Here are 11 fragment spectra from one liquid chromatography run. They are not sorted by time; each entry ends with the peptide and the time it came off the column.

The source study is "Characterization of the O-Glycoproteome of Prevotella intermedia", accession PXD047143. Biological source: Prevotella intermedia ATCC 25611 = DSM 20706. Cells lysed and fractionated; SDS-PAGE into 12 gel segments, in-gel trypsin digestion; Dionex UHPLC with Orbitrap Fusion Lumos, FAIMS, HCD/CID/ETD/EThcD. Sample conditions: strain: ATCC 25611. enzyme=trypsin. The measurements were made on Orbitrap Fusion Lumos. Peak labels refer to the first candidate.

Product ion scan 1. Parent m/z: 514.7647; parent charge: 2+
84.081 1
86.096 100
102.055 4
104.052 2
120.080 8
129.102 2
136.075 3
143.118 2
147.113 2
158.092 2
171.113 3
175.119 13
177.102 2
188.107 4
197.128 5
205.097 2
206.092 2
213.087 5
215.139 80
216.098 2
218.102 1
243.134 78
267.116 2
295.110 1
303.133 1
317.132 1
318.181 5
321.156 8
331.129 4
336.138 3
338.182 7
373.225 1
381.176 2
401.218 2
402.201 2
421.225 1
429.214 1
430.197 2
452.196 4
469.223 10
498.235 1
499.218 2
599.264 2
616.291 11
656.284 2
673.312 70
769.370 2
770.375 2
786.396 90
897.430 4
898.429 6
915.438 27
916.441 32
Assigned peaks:
mz,ion
86.10,L/I immonium
102.06,E immonium
104.05,M immonium
120.08,F immonium
136.08,Y immonium
143.12,int. IG-CO
158.09,y1-NH3
171.11,int. IG
175.12,y1
177.10,int. GF-CO
205.10,int. GF
215.14,a2
243.13,b2
267.12,int. MY-CO
295.11,int. MY
318.18,int. IGF
321.16,y2-NH3
336.14,int. GFM
338.18,y2
452.20,y3-NH3
469.22,y3
599.26,y4-NH3
616.29,y4
656.28,y5-NH3
673.31,y5
769.37,y6-NH3
786.40,y6
897.43,y7-H2O
915.44,y7
Best hit: IEIGFMYR, probability 99%
Elution time: 43.0 minutes

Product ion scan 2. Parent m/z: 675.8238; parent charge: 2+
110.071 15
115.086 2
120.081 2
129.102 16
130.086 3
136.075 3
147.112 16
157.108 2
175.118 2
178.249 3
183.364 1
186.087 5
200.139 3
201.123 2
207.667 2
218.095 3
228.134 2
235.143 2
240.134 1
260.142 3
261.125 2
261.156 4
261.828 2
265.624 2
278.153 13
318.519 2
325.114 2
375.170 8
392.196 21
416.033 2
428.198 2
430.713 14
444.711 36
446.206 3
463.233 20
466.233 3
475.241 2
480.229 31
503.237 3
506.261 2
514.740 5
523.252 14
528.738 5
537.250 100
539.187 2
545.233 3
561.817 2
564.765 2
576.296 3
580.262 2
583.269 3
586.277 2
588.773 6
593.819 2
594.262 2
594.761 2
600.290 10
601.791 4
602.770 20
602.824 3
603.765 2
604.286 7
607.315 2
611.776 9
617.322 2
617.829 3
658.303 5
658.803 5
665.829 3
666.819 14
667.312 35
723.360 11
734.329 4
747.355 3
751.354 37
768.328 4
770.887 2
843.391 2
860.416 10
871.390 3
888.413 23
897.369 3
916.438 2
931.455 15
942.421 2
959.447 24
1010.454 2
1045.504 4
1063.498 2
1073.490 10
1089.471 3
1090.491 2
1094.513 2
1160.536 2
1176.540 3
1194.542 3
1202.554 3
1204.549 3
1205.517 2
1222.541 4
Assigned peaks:
mz,ion
110.07,H immonium
120.08,F immonium
129.10,y1-H2O
130.09,y1-NH3
147.11,y1
186.09,int. AN
260.14,y2-H2O
261.13,y2-NH3
278.15,y2
375.17,y3-NH3
392.20,y3
444.71,b7(2+)
446.21,y4-NH3
463.23,y4
475.24,a4
480.23,b8(2+)
503.24,b4
523.25,y9-H2O(2+)
528.74,b9-NH3(2+)
537.25,b9(2+)
583.27,y5-NH3
586.28,b5-H2O
588.77,y10-H2O(2+)
594.26,b10-NH3(2+)
594.76,b10-NH3(2+) iso1
600.29,y5
602.77,b10(2+)
604.29,b5
666.82,prec-H2O(2+)
667.31,prec-NH3(2+)
723.36,a6
734.33,b6-NH3
747.36,y6
751.35,b6
860.42,a7
871.39,b7-NH3
888.41,b7
931.46,a8
942.42,b8-NH3
959.45,b8
1045.50,a9
1063.50,y9
1073.49,b9
1194.54,y10
Best hit: RMSQTFHANMK, probability 99%
Elution time: 21.6 minutes

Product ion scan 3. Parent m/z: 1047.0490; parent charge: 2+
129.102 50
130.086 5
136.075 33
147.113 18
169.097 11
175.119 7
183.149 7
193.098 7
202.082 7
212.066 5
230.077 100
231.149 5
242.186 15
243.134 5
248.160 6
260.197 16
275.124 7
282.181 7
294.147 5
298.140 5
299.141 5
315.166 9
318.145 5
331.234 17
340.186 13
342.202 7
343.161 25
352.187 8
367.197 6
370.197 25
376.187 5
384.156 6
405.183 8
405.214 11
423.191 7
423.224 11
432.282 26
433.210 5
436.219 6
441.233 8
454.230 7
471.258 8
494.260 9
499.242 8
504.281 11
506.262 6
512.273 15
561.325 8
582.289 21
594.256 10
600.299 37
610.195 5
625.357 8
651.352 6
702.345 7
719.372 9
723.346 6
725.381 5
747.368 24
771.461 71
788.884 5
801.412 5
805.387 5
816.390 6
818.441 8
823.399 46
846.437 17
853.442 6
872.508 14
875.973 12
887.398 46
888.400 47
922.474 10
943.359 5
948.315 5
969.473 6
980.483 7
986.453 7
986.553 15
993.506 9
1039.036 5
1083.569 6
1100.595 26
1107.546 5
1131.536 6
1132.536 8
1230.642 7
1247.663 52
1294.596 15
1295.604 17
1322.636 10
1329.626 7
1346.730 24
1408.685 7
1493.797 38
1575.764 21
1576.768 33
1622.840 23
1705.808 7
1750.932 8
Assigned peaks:
mz,ion
129.10,y1-H2O
130.09,y1-NH3
147.11,y1
202.08,a2
212.07,b2-H2O
230.08,b2
242.19,y2-H2O
243.13,int. LE
260.20,y2
315.17,a3
331.23,y3
340.19,int. PLE
343.16,b3
376.19,int. EFV
405.21,int. KEF
432.28,y4
441.23,int. TPLE
454.23,b4-NH3
471.26,b4
504.28,int. KEFV
512.27,int. PLETA
561.33,y5
582.29,b5-H2O
600.30,b5
625.36,int. PLETAI
719.37,a6
747.37,b6
771.46,y7
818.44,a7
846.44,b7
872.51,y8
875.97,y15(2+)
986.55,y9
993.51,b8
1083.57,y10-NH3
1100.60,y10
1107.55,b9
1230.64,y11-NH3
1247.66,y11
1322.64,b11
1346.73,y12
1493.80,y13
1622.84,y14
1750.93,y15
Best hit: DNIKEFVFNNTPLETAIK, probability 99%
Elution time: 47.8 minutes

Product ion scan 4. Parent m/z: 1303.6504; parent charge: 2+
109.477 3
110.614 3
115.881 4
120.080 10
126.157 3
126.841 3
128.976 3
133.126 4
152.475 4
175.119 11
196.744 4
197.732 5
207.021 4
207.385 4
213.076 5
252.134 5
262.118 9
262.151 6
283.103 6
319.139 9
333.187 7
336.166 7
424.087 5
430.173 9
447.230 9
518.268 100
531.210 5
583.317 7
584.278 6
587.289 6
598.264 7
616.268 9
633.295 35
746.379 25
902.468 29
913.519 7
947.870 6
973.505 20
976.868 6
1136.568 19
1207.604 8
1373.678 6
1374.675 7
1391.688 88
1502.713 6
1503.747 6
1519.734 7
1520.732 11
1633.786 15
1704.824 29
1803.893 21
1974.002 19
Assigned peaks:
mz,ion
120.08,F immonium
175.12,y1
262.12,b2
262.15,y2
319.14,b3
333.19,y3
430.17,b4-NH3
447.23,y4
518.27,y5
616.27,b6-NH3
633.30,b6
746.38,y7
902.47,b9
973.51,b10
1136.57,y11
1207.60,y12
1373.68,y14-H2O
1374.68,y14-NH3
1391.69,y14
1502.71,y15-NH3
1519.73,y15
1520.73,y15 iso1
1633.79,b16
1704.82,b17
1803.89,y18
1974.00,b20
Best hit: FNGQSVGIVANQPSAYAGVLDANASR, probability 99%
Elution time: 45.3 minutes

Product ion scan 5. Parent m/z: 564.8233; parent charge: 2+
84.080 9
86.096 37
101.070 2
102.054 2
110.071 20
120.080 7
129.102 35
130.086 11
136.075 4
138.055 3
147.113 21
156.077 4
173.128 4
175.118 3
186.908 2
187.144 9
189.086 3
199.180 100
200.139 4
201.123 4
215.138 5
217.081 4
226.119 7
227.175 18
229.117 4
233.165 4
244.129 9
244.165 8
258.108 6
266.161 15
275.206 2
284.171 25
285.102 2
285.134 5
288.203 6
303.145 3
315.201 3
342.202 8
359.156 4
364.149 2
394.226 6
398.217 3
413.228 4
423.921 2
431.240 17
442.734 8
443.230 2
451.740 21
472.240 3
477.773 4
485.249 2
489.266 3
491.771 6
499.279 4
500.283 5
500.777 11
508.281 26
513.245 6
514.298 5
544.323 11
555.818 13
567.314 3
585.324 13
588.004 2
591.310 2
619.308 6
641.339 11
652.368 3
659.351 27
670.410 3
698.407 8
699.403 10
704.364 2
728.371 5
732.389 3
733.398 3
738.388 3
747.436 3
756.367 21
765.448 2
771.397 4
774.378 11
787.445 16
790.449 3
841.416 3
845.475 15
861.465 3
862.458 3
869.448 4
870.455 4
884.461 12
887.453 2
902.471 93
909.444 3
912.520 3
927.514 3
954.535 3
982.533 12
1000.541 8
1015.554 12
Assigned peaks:
mz,ion
84.08,K-NH3 immonium
86.10,L/I immonium
110.07,H immonium
120.08,F immonium
129.10,y1-H2O
130.09,y1-NH3
147.11,y1
199.18,a2
201.12,int. ID-CO
227.18,b2
229.12,int. ID
244.13,int. DK
266.16,y2-H2O
284.17,y2
285.13,int. FH
342.20,b3
359.16,int. DKD
394.23,y6(2+)
398.22,int. IFH
413.23,y3-H2O
431.24,y3
442.73,y7-H2O(2+)
443.23,y7-NH3(2+)
451.74,y7(2+)
472.24,int. IDKD
491.77,b8(2+)
499.28,y8-H2O(2+)
508.28,y8(2+)
513.25,int. DIFH
544.32,y4
555.82,prec-H2O(2+)
567.31,b5-H2O
585.32,b5
641.34,y5-H2O
659.35,y5
670.41,a6
698.41,b6
787.45,y6
845.48,b7
884.46,y7-H2O
902.47,y7
954.54,a8
982.53,b8
1015.55,y8
Best hit: LIDKDIFHK, probability 99%
Apparently also in the isolation window: SEFIVYDKK/2 at m/z 564.80, with b2 217.08, y2 275.21, b3 364.15, y5 652.37, y6 765.45, y7 912.52
Elution time: 27.4 minutes

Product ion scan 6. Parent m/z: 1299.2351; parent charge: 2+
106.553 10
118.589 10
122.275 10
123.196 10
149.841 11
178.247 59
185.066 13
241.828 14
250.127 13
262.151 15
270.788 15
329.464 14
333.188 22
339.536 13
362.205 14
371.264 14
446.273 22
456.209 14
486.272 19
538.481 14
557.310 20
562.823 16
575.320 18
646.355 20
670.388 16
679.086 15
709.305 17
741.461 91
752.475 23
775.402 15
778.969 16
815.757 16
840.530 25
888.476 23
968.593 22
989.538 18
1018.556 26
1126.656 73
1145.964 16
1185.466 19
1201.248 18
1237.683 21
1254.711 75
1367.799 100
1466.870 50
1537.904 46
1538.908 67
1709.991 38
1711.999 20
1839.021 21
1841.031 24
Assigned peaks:
mz,ion
262.15,y2
333.19,y3
362.21,int. TLF
446.27,y4
670.39,b7-H2O
741.46,y7
840.53,y8
888.48,b9
968.59,y9
989.54,b10
1126.66,y11
1237.68,y12-NH3
1254.71,y12
1367.80,y13
1466.87,y14
1537.90,y15
1538.91,y15 iso1
1709.99,y17
1839.02,y18
Best hit: AITLFAAAETAAVLQGTQVPVVLASR, probability 99%
Elution time: 62.1 minutes

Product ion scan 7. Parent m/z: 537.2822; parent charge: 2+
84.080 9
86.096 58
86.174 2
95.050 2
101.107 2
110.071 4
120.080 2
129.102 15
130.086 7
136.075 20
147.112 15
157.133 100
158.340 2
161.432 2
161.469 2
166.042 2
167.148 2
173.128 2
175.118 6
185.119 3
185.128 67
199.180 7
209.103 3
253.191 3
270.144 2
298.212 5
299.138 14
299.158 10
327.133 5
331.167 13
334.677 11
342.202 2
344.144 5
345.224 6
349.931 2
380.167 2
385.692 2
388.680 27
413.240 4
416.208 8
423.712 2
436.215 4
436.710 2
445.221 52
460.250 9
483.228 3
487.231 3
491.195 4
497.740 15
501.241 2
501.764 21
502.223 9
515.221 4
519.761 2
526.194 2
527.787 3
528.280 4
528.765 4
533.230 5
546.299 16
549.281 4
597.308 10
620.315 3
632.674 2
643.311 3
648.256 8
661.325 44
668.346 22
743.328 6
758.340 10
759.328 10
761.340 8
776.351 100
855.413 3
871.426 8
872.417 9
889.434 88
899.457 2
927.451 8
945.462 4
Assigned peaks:
mz,ion
84.08,K-NH3 immonium
86.10,L/I immonium
101.11,K immonium
129.10,y1-H2O
130.09,y1-NH3
147.11,y1
157.13,a2
185.13,b2
298.21,b3
331.17,y5(2+)
342.20,int. LLD
344.14,int. LDD
380.17,y6-NH3(2+)
388.68,y6(2+)
413.24,b4
436.22,y7-H2O(2+)
436.71,y7-NH3(2+)
445.22,y7(2+)
501.76,y8(2+)
515.22,int. DRNE
528.28,prec-H2O(2+)
528.77,prec-NH3(2+)
546.30,y4
643.31,y5-H2O
661.33,y5
758.34,y6-H2O
759.33,y6-NH3
776.35,y6
871.43,y7-H2O
872.42,y7-NH3
889.43,y7
899.46,a8
927.45,b8
Best hit: ALLDDRNEK, probability 99%
Elution time: 22.1 minutes

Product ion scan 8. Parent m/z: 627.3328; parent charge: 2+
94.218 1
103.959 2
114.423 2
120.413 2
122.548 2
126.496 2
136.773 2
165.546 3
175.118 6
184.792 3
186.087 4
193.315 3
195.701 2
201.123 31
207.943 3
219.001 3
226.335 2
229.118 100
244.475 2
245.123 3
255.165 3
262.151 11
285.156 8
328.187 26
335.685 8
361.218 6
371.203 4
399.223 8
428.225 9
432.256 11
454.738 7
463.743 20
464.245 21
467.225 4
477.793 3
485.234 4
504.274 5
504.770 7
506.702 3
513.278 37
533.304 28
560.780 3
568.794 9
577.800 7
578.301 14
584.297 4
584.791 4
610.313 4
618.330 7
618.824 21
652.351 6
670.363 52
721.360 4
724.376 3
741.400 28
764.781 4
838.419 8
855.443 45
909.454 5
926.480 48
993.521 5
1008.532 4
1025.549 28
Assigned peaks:
mz,ion
175.12,y1
186.09,int. AN
201.12,a2
229.12,b2
245.12,y2-NH3
262.15,y2
285.16,int. VAN
328.19,b3
335.69,y6(2+)
361.22,y3
371.20,y7(2+)
399.22,b4
428.23,y8(2+)
432.26,y4
454.74,y9-H2O(2+)
463.74,y9(2+)
464.25,y9(2+) iso1
504.27,y10-H2O(2+)
504.77,y10-NH3(2+)
513.28,y10(2+)
533.30,y5
568.79,y11-H2O(2+)
577.80,y11(2+)
618.33,prec-H2O(2+)
618.82,prec-NH3(2+)
652.35,y6-H2O
670.36,y6
721.36,b7
724.38,y7-NH3
741.40,y7
838.42,y8-NH3
855.44,y8
909.45,y9-NH3
926.48,y9
1025.55,y10
Best hit: VEVANAHTAVSR, probability 99%
Elution time: 21.8 minutes

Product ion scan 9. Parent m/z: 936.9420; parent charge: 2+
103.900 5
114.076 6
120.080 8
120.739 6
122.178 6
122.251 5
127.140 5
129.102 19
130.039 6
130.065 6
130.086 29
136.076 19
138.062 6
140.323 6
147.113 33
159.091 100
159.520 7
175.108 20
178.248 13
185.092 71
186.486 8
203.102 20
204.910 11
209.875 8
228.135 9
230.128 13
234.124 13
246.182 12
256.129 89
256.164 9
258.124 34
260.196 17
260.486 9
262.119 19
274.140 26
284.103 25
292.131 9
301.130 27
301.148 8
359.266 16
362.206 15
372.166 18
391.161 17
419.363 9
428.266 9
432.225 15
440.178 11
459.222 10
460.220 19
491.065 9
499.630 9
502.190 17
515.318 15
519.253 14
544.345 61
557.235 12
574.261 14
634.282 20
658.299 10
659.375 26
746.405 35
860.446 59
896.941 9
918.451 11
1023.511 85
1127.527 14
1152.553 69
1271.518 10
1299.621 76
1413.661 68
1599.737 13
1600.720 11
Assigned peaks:
mz,ion
120.08,F immonium
129.10,y1-H2O
130.09,y1-NH3
136.08,Y immonium
147.11,y1
159.09,W immonium
175.11,a2
185.09,b2-H2O
203.10,b2
230.13,int. AW-CO
234.12,int. NF-CO
246.18,y2
256.13,b3-H2O
258.12,int. AW
262.12,int. NF
274.14,b3
301.13,int. WN
359.27,y3
372.17,int. AWN
391.16,int. NFE
432.23,a4
440.18,int. FEY
460.22,b4
544.35,y5
557.24,b5-NH3
574.26,b5
659.38,y6
746.41,y7
860.45,y8
1023.51,y9
1152.55,y10
1299.62,y11
1413.66,y12
1599.74,y13
Best hit: TTAWNFEYNSDGQLVK, probability 99%
Elution time: 42.7 minutes

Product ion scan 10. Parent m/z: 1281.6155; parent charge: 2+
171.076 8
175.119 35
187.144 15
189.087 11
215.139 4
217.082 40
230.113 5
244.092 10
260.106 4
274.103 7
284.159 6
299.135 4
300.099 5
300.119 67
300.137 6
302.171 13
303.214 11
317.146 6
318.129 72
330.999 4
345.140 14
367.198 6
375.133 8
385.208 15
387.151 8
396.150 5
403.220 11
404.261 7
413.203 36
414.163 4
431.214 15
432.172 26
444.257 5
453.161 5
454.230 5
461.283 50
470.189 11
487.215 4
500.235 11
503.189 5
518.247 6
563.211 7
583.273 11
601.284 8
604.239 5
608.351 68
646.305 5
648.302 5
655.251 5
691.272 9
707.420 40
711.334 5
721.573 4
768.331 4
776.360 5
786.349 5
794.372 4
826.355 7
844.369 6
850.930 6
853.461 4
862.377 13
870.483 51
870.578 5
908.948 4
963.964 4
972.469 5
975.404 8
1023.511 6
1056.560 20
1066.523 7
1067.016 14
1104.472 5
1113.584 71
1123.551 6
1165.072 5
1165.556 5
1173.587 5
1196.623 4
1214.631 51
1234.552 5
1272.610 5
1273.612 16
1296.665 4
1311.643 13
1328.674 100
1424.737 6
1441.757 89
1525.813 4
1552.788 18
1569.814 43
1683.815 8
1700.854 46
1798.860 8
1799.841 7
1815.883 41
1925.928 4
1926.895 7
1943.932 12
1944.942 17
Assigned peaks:
mz,ion
175.12,y1
187.14,int. TI-CO
189.09,a2
215.14,int. TI
217.08,b2
230.11,int. TQ
244.09,int. QD
260.11,int. MQ
284.16,int. TIS-H2O
299.14,int. STQ-H2O
300.12,b3-H2O
302.17,int. TIS
303.21,y2
317.15,int. STQ
318.13,b3
345.14,int. TQD
375.13,int. QDM
403.22,a4
404.26,y3
413.20,b4-H2O
431.21,b4
432.17,int. STQD
444.26,y4-NH3
461.28,y4
500.24,b5-H2O
503.19,int. QDMQ
518.25,b5
601.28,b6-H2O
608.35,y5
707.42,y6
844.37,b8-H2O
850.93,y14(2+)
853.46,y7-NH3
862.38,b8
870.48,y7
963.96,y16-NH3(2+)
972.47,y16(2+)
975.40,b9-H2O
1056.56,y8
1066.52,y18(2+)
1067.02,y18(2+) iso1
1113.58,y9
1165.07,y20-NH3(2+)
1173.59,y20(2+)
1196.62,y10-H2O
1214.63,y10
1234.55,b11
1272.61,prec-H2O(2+)
1311.64,y11-NH3
1328.67,y11
1424.74,y12-NH3
1441.76,y12
1552.79,y13-NH3
1569.81,y13
1683.82,y14-NH3
1700.85,y14
1798.86,y15-NH3
1815.88,y15
1925.93,y16-H2O
1943.93,y16
1944.94,y16 iso1
Best hit: SETISTQDMQLNTGWYVFGTKR, probability 99%
Elution time: 46.2 minutes

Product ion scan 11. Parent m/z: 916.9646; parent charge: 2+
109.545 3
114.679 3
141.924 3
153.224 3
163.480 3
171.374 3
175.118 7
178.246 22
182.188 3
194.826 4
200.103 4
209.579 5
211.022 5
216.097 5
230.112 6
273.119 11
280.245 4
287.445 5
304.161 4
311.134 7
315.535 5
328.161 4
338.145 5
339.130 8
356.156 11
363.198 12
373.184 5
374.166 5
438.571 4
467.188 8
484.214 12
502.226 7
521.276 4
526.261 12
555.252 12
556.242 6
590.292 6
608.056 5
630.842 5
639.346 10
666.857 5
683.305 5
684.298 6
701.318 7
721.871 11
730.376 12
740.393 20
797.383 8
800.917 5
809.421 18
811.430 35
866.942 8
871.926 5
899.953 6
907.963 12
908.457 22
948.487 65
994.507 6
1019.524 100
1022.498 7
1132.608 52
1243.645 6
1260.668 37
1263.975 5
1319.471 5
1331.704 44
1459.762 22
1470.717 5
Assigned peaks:
mz,ion
175.12,y1
200.10,int. QA
216.10,b2
230.11,int. TQ
273.12,b3
328.16,int. QAQ
356.16,b4-H2O
363.20,y3
374.17,b4
484.21,b5-H2O
502.23,b5
526.26,y4
555.25,b6-H2O
630.84,y11(2+)
639.35,y5
683.31,b7-H2O
684.30,b7-NH3
701.32,b7
721.87,y13-NH3(2+)
740.39,y6
797.38,b8-NH3
809.42,y15(2+)
811.43,y7
907.96,prec-H2O(2+)
908.46,prec-NH3(2+)
948.49,y8
994.51,a10
1019.52,y9
1022.50,b10
1132.61,y10
1243.65,y11-NH3
1260.67,y11
1331.70,y12
1459.76,y13
Best hit: TNGTQAQIAHATLYSTR, probability 99%
Elution time: 28.3 minutes